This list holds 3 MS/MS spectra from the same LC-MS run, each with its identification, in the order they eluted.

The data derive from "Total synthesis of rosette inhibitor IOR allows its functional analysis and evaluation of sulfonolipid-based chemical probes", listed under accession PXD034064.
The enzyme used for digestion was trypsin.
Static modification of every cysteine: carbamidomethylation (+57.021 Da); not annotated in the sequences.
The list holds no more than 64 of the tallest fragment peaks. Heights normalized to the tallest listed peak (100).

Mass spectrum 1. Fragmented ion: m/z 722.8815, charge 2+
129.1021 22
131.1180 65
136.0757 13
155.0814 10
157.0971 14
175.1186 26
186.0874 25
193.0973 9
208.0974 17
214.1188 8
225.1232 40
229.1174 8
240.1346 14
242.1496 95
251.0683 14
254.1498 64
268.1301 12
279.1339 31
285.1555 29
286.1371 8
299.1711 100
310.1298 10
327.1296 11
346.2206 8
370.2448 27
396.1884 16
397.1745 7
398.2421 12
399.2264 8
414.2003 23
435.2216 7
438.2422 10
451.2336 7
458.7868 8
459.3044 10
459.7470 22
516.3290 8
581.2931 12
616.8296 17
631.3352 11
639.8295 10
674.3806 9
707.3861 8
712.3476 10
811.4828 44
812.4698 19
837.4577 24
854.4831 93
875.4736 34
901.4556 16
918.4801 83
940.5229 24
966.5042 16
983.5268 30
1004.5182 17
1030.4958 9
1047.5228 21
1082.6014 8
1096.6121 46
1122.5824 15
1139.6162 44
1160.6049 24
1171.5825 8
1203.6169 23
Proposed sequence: IQGVEPNTM[Oxidation]LK[Carbamyl]R [probable, 90%]
Peak annotations:
129.1021 22 unassigned
131.1180 65 unassigned
136.0757 13 unassigned
155.0814 10 unassigned
157.0971 14 unassigned
175.1186 26 y_1
186.0874 25 unassigned
193.0973 9 unassigned
208.0974 17 unassigned
214.1188 8 unassigned
225.1232 40 b_2-NH3
229.1174 8 unassigned
240.1346 14 unassigned
242.1496 95 b_2
251.0683 14 unassigned
254.1498 64 unassigned
268.1301 12 internal-GVE-H2O
279.1339 31 unassigned
285.1555 29 internal-QGV
286.1371 8 internal-GVE
299.1711 100 b_3
310.1298 10 unassigned
327.1296 11 unassigned
346.2206 8 y_2
370.2448 27 a_4
396.1884 16 unassigned
397.1745 7 unassigned
398.2421 12 b_4
399.2264 8 unassigned
414.2003 23 internal-QGVE
435.2216 7 unassigned
438.2422 10 unassigned
451.2336 7 y_7-NH3^2
458.7868 8 unassigned
459.3044 10 y_3
459.7470 22 y_7^2
516.3290 8 unassigned
581.2931 12 unassigned
616.8296 17 unassigned
631.3352 11 unassigned
639.8295 10 unassigned
674.3806 9 unassigned
707.3861 8 y_5
712.3476 10 unassigned
811.4828 44 unassigned
812.4698 19 unassigned
837.4577 24 unassigned
854.4831 93 y_7-CH4SO
875.4736 34 unassigned
901.4556 16 y_7-NH3
918.4801 83 y_7
940.5229 24 unassigned
966.5042 16 unassigned
983.5268 30 y_8-CH4SO
1004.5182 17 unassigned
1030.4958 9 y_8-NH3
1047.5228 21 y_8
1082.6014 8 y_9-CH4SO
1096.6121 46 unassigned
1122.5824 15 unassigned
1139.6162 44 y_10-CH4SO
1160.6049 24 unassigned
1171.5825 8 unassigned
1203.6169 23 y_10

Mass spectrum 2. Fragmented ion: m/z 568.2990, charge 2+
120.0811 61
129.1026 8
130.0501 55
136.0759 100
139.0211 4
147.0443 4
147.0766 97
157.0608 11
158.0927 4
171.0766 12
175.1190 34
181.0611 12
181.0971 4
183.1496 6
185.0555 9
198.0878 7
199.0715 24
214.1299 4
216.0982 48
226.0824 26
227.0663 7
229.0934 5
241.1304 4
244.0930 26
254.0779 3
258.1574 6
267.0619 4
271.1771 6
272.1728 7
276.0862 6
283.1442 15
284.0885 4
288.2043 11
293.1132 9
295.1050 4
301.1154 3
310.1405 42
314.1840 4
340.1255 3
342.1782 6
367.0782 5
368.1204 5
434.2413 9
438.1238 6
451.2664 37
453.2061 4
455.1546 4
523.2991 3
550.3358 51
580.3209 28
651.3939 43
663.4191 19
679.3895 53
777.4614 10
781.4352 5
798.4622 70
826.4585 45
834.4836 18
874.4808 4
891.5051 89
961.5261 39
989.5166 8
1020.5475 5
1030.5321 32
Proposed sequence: NEGGNIVYLR with an M+1 precursor [confident, 99%]
Peak annotations:
120.0811 61 unassigned
129.1026 8 unassigned
130.0501 55 unassigned
136.0759 100 immonium Y
139.0211 4 unassigned
147.0443 4 unassigned
147.0766 97 unassigned
157.0608 11 unassigned
158.0927 4 y_1-NH3
171.0766 12 unassigned
175.1190 34 y_1
181.0611 12 unassigned
181.0971 4 unassigned
183.1496 6 unassigned
185.0555 9 unassigned
198.0878 7 unassigned
199.0715 24 unassigned
214.1299 4 unassigned
216.0982 48 a_2
226.0824 26 b_2-H2O
227.0663 7 b_2-NH3
229.0934 5 internal-GGN
241.1304 4 unassigned
244.0930 26 b_2
254.0779 3 unassigned
258.1574 6 unassigned
267.0619 4 unassigned
271.1771 6 y_2-NH3
272.1728 7 unassigned
276.0862 6 unassigned
283.1442 15 unassigned
284.0885 4 b_3-NH3
288.2043 11 y_2
293.1132 9 unassigned
295.1050 4 unassigned
301.1154 3 b_3
310.1405 42 unassigned
314.1840 4 unassigned
340.1255 3 b_4-H2O
342.1782 6 internal-GGNI
367.0782 5 unassigned
368.1204 5 unassigned
434.2413 9 y_3-NH3
438.1238 6 unassigned
451.2664 37 y_3
453.2061 4 unassigned
455.1546 4 b_5-NH3
523.2991 3 unassigned
550.3358 51 y_4
580.3209 28 unassigned
651.3939 43 unassigned
663.4191 19 y_5
679.3895 53 unassigned
777.4614 10 y_6
781.4352 5 unassigned
798.4622 70 unassigned
826.4585 45 unassigned
834.4836 18 y_7
874.4808 4 y_8-NH3
891.5051 89 y_8
961.5261 39 unassigned
989.5166 8 unassigned
1020.5475 5 y_9
1030.5321 32 unassigned

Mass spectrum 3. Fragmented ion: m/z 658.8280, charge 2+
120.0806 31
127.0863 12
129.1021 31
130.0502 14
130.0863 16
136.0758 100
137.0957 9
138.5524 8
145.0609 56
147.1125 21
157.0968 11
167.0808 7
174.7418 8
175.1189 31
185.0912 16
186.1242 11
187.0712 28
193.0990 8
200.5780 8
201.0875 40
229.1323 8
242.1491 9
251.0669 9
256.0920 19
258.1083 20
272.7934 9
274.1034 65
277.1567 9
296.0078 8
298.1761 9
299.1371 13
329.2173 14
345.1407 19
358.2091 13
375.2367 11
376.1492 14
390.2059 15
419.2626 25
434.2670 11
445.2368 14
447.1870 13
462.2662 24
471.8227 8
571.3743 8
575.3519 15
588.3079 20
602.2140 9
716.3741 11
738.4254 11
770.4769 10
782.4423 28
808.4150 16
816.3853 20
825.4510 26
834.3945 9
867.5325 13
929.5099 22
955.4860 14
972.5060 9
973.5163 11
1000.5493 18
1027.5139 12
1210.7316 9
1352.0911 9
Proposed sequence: SGEAFSYLSGK[Carbamyl]K [probable, 90%]
Peak annotations:
120.0806 31 immonium F
127.0863 12 unassigned
129.1021 31 y_1-H2O
130.0502 14 unassigned
130.0863 16 y_1-NH3
136.0758 100 immonium Y
137.0957 9 unassigned
138.5524 8 unassigned
145.0609 56 b_2
147.1125 21 y_1
157.0968 11 unassigned
167.0808 7 unassigned
174.7418 8 unassigned
175.1189 31 unassigned
185.0912 16 unassigned
186.1242 11 unassigned
187.0712 28 internal-GE
193.0990 8 unassigned
200.5780 8 unassigned
201.0875 40 internal-EA
229.1323 8 unassigned
242.1491 9 unassigned
251.0669 9 unassigned
256.0920 19 b_3-H2O
258.1083 20 internal-GEA
272.7934 9 unassigned
274.1034 65 b_3
277.1567 9 internal-YL
296.0078 8 unassigned
298.1761 9 unassigned
299.1371 13 unassigned
329.2173 14 unassigned
345.1407 19 b_4
358.2091 13 y_3-NH3
375.2367 11 y_3
376.1492 14 unassigned
390.2059 15 unassigned
419.2626 25 unassigned
434.2670 11 unassigned
445.2368 14 y_4-NH3
447.1870 13 unassigned
462.2662 24 y_4
471.8227 8 unassigned
571.3743 8 unassigned
575.3519 15 y_5
588.3079 20 unassigned
602.2140 9 unassigned
716.3741 11 unassigned
738.4254 11 y_6
770.4769 10 unassigned
782.4423 28 unassigned
808.4150 16 y_7-NH3
816.3853 20 unassigned
825.4510 26 y_7
834.3945 9 unassigned
867.5325 13 unassigned
929.5099 22 unassigned
955.4860 14 y_8-NH3
972.5060 9 y_8
973.5163 11 y_8 M+1
1000.5493 18 unassigned
1027.5139 12 unassigned
1210.7316 9 unassigned
1352.0911 9 unassigned